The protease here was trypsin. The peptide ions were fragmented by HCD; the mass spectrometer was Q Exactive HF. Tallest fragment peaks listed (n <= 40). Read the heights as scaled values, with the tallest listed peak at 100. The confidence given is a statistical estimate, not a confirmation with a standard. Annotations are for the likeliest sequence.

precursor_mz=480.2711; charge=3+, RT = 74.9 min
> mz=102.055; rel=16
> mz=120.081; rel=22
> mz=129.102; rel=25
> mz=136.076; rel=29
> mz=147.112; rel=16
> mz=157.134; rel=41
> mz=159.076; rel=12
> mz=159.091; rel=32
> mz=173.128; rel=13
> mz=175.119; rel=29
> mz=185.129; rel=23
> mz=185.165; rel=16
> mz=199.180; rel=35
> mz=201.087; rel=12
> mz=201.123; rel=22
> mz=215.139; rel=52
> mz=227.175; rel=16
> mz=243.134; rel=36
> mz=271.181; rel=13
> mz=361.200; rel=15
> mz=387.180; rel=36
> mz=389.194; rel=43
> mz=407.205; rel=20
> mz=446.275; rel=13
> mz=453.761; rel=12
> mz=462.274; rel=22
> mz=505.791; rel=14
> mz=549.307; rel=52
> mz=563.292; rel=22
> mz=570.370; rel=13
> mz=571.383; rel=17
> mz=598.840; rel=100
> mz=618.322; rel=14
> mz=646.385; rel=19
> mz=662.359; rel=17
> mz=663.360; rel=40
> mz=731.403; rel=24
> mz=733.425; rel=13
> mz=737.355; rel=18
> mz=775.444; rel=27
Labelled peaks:
175.119,y1+ +R
271.181,y4++ +RPL
462.274,y8++
505.791,y9++ +S
549.307,y10++ +S
598.840,y11++ +V
663.360,y12++ +E
243.134,b2+ +LE
453.761,y8-NH3++
215.139,a2+
102.055,immonium E
Proposed peptide: LEVSSPGLDRPLR (99%)
Molecular formula: C62H107N19O20; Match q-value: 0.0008